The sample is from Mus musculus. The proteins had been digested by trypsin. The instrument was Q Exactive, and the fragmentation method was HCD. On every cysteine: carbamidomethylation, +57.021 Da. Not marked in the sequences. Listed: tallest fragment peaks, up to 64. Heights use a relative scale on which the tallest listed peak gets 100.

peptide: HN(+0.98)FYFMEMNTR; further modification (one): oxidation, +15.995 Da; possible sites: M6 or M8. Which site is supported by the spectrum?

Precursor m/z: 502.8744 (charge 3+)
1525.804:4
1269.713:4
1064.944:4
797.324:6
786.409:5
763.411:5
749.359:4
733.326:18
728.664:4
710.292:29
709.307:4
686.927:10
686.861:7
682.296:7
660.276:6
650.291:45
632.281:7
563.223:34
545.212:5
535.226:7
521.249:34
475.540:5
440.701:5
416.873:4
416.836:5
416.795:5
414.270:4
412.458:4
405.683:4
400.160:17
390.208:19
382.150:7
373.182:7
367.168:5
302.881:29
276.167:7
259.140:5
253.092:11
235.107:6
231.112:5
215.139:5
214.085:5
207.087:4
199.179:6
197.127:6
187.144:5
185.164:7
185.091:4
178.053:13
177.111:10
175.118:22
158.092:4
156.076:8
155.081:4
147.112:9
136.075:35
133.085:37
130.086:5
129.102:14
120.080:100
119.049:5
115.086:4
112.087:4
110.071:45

Ion(s) y4 at 521.249 and y5 at 650.291: match for M6, no match for M8. The modification resides on M6; written in full, HN(+0.98)FYFM(+15.99)EMNTR.

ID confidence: secure, 98%
Fragment matches:
175.12	y1
276.17	y2
390.21	y3
521.25	y4
650.29	y5
797.32	y6
253.09	b2
400.16	b3
563.22	b4
710.29	b5
158.09	y1-NH3
259.14	y2-NH3
373.18	y3-NH3
632.28	y5-H2O
733.33	y6-CH4SO
382.15	b3-H2O
545.21	b4-H2O
535.23	a4
682.30	a5
110.07	Imm-H
112.09	Imm-R-NH3
120.08	Imm-F
136.08	Imm-Y